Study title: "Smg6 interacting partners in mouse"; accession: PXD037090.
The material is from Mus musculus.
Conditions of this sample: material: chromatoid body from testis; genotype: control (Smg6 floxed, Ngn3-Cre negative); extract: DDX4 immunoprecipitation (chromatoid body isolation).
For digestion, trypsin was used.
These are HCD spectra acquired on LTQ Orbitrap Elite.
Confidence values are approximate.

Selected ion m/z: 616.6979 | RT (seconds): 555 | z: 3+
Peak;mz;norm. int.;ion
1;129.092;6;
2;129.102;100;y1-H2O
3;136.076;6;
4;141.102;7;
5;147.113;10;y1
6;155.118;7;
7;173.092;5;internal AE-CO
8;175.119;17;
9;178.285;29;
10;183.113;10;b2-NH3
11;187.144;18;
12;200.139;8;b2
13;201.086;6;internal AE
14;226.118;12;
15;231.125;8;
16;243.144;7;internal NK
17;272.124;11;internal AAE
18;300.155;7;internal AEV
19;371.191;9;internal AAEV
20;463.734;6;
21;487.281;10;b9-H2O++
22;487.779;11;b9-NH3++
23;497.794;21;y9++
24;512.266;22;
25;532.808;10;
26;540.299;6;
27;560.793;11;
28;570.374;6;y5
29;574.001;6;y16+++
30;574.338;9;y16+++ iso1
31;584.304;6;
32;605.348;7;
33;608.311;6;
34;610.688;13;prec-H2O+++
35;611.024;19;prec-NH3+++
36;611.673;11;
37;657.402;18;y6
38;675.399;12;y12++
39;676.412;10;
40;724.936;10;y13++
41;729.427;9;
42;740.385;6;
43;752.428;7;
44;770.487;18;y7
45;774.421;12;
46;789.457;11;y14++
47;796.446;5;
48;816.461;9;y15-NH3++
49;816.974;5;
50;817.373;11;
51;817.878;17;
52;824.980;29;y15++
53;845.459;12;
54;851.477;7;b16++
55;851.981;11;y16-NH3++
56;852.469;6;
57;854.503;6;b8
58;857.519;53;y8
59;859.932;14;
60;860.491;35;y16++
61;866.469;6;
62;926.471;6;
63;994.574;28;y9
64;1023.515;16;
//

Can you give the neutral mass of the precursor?
1847.072 Da. Working: subtract the proton mass 1.00728 from the m/z, then multiply by 3.

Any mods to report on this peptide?
No, none to report.

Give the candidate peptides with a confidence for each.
{"KAAEVLNKHSLSGRPLK": 0.99}